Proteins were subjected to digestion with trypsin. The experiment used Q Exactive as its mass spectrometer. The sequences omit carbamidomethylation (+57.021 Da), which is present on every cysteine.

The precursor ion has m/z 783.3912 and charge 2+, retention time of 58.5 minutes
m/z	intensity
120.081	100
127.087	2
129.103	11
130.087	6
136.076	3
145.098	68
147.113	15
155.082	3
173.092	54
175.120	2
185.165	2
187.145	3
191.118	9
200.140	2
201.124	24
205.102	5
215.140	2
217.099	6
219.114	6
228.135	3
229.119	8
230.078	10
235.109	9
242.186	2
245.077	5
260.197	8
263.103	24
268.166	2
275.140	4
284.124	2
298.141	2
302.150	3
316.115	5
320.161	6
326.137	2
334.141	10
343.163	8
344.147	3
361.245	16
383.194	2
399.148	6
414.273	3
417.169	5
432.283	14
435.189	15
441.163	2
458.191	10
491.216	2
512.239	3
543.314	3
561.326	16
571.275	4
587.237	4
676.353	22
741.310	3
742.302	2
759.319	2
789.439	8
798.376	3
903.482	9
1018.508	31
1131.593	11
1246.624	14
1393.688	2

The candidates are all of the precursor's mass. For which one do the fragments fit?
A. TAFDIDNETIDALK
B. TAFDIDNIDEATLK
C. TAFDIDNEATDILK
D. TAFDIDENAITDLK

Candidate B: TAFDIDNIDEATLK.

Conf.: high
Interpreted peaks: y1+ 147.11, y2+ 260.20, y3+ 361.25, y4+ 432.28, y5+ 561.33, y6+ 676.35, y7+ 789.44, y8+ 903.48, y9+ 1018.51, y10+ 1131.59, y11+ 1246.62, y12+ 1393.69, b2+ 173.09, b3+ 320.16, b4+ 435.19, y1-H2O+ 129.10, y1-NH3+ 130.09, y2-H2O+ 242.19, y4-H2O+ 414.27, y5-H2O+ 543.31, b2-H2O+ 155.08, b3-H2O+ 302.15, a2+ 145.10, internal-TL-CO 187.15, internal-AF-CO 191.12, internal-NI-CO 200.14, internal-DI-CO 201.12, internal-TL 215.14, internal-AF 219.11, internal-NI 228.14, internal-DI 229.12, internal-DN 230.08, internal-FD-CO 235.11, internal-DE 245.08, internal-FD 263.10, internal-DEA 316.12, internal-AFD 334.14, internal-IDN 343.16, internal-DID 344.15, internal-DIDN 458.19, internal-FDID 491.22, immonium F 120.08